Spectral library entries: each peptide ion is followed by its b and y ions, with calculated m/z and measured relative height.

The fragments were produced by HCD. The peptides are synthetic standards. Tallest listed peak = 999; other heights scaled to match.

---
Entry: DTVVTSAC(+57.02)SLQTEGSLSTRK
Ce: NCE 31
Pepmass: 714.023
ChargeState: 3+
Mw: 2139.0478
ms2:
  147.113: 90  # y1
  217.082: 270  # b2
  316.150: 300  # b3
  404.262: 50  # y3
  415.219: 80  # b4
  491.294: 100  # y4
  516.266: 20  # b5
  610.336: 20  # y11^2+
  653.852: 70  # y12^2+
  691.410: 20  # y6
  733.867: 190  # y13^2+
  748.431: 160  # y7
  769.386: 220  # y14^2+
  812.902: 420  # y15^2+
  863.425: 999  # y16^2+
  877.474: 120  # y8
  912.960: 579  # y17^2+
  962.494: 100  # y18^2+
  978.521: 240  # y9
  1106.580: 190  # y10
  1219.664: 50  # y11
  1306.696: 70  # y12
  1466.727: 40  # y13

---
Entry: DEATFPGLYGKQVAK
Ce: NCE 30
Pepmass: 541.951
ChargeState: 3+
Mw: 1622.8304
ms2:
  147.113: 60  # y1
  218.150: 40  # y2
  245.077: 410  # b2
  316.114: 50  # b3
  397.232: 20  # y7^2+
  417.162: 20  # b4
  445.277: 20  # y4
  453.774: 20  # y8^2+
  482.285: 40  # y9^2+
  530.811: 999  # y10^2+
  604.345: 250  # y11^2+
  630.393: 80  # y6
  654.869: 80  # y12^2+
  690.388: 190  # y13^2+
  793.457: 90  # y7
  906.541: 20  # y8
  963.562: 60  # y9
  1060.615: 180  # y10

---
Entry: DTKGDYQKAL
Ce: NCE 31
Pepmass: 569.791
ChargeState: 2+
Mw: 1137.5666
ms2:
  132.102: 158  # y1
  203.139: 473  # y2
  217.082: 210  # b2
  331.234: 368  # y3
  345.177: 105  # b3
  402.198: 105  # b4
  461.753: 789  # y8^2+
  468.725: 158  # b8^2+
  504.243: 999  # b9^2+
  512.277: 999  # y9^2+
  517.225: 263  # b5
  622.356: 158  # y5
  680.289: 210  # b6
  794.404: 526  # y7
  808.347: 579  # b7
  922.499: 158  # y8
  936.442: 315  # b8

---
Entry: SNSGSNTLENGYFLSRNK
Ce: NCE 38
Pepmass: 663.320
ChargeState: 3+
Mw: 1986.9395
ms2:
  147.113: 170  # y1
  202.082: 999  # b2
  261.156: 130  # y2
  289.114: 90  # b3
  309.190: 60  # y5^2+
  346.136: 60  # b4
  382.724: 110  # y6^2+
  417.257: 130  # y3
  464.256: 50  # y7^2+
  492.767: 100  # y8^2+
  504.289: 729  # y4
  549.788: 80  # y9^2+
  614.309: 70  # y10^2+
  617.373: 719  # y5
  670.852: 70  # y11^2+
  721.375: 100  # y12^2+
  764.441: 879  # y6
  850.424: 30  # y15^2+
  893.940: 50  # y16^2+
  927.505: 230  # y7
  984.526: 799  # y8
  1098.569: 509  # y9
  1227.612: 529  # y10
  1340.696: 170  # y11
  1441.743: 40  # y12

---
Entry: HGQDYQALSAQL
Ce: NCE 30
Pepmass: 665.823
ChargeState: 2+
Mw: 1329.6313
ms2:
  132.102: 70  # y1
  195.088: 40  # b2
  260.160: 460  # y2
  331.198: 130  # y3
  365.151: 310  # b6^2+
  400.670: 509  # b7^2+
  418.230: 60  # y4
  438.173: 110  # b4
  457.212: 180  # b8^2+
  500.728: 250  # b9^2+
  601.237: 200  # b5
  729.295: 549  # b6
  800.332: 999  # b7
  913.416: 709  # b8
  1000.448: 280  # b9
  1071.485: 300  # b10